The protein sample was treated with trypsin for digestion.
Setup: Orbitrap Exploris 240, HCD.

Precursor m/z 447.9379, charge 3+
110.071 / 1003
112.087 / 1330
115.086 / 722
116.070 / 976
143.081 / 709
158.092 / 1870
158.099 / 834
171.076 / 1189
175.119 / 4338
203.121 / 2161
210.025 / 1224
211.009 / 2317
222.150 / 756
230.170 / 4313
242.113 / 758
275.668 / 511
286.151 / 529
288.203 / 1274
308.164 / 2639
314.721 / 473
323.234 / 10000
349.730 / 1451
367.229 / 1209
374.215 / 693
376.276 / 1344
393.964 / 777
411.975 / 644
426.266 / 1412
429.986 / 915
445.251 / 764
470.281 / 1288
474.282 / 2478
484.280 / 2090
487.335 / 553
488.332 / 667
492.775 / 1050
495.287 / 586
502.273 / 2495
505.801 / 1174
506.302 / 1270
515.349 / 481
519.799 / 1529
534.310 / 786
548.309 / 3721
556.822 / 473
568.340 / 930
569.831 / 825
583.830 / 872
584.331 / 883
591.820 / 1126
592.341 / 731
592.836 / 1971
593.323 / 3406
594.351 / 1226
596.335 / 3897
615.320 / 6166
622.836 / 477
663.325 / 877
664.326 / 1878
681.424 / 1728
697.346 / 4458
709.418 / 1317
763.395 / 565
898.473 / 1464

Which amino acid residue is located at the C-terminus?
Lysine (K)

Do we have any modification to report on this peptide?
Yes. On the peptide: a TMT 6/10/11-plex tag on the N-terminus and a TMT 6/10/11-plex tag on K7.

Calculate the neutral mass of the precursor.
It is 1340.792 Da, since (m/z − 1.00728) × 3 gives that value.

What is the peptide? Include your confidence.
(+229.16)-HQSDLRK(+229.16) - high, 90%

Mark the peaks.
- y1, 376.276
- y3++, 323.234
- b1, 367.229
- b2, 495.287
- b4, 697.346
- y2-NH3, 515.349
- y3-NH3++, 314.721
- imm(H), 110.071
- imm(R-NH3), 112.087
- cleaved tag, 230.170

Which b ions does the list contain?
b1, b2 and b4.

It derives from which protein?
Hematopoietic progenitor cell antigen CD34 (Cd34, Q64314), residues 260 to 266.

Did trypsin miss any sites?
After R6; 1 in total.